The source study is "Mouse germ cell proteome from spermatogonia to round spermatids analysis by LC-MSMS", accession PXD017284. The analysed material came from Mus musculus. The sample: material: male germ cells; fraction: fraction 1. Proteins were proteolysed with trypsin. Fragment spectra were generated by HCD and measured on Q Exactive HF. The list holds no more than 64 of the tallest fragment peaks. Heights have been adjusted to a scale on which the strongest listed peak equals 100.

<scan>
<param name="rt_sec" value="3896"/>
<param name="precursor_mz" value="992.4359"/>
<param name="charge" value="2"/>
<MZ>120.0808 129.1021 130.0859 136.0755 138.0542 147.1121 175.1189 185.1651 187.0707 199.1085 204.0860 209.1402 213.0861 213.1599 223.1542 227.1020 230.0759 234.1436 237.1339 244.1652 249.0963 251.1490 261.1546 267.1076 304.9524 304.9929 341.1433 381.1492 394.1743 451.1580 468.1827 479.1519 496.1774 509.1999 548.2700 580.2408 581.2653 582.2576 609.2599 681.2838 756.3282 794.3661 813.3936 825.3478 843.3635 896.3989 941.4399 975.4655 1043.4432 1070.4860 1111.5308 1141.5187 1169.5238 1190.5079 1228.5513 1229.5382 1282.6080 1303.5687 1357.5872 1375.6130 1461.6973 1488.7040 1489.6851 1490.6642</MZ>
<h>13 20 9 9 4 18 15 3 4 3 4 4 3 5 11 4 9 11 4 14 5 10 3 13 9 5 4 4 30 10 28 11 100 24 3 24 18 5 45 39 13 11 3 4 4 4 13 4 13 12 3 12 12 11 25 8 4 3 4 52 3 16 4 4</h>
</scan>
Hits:
* DNEHIFSAEFITADC(cam)SK [99%]
Error: -5.4 ppm; Species: Mus musculus
Identified fragments:
immonium F 120.0808
y1-H2O 129.1021
y1-NH3 130.0859
y1 147.1121
AD internal 187.0707
HI-CO internal 223.1542
b2 230.0759
y2 234.1436
EH-H2O internal 249.0963
HI internal 251.1490
EH internal 267.1076
NEH internal 381.1492
y3 394.1743
a4 468.1827
b4-NH3 479.1519
b4 496.1774
y4 509.1999
y5 580.2408
a5 581.2653
b5 609.2599
y6 681.2838
b6 756.3282
y7 794.3661
y14 2+ 813.3936
b7-H2O 825.3478
b7 843.3635
b8-H2O 896.3989
y8 941.4399
b9 1043.4432
y9 1070.4860
y10 1141.5187
b10 1190.5079
y11 1228.5513
y12-H2O 1357.5872
y12 1375.6130
y13 1488.7040